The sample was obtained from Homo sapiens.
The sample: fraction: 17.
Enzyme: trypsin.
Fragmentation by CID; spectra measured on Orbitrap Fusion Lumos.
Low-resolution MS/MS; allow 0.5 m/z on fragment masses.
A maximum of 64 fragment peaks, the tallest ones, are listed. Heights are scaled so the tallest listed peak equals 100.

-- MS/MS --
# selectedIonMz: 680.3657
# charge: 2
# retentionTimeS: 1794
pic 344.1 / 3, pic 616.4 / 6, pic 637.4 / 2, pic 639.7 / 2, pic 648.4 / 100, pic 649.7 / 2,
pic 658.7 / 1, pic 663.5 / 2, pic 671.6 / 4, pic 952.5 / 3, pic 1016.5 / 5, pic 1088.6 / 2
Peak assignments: y9 at 1016.5, b1 +[+229.1629]-N at 344.1, b8 at 1088.6, b4-H2O at 637.4, parent-H2O^2 at 671.6
Candidate: [+229.1629]-NPTLTM[+15.9949]GQPR, about even
Neutral mass: 1358.717 Da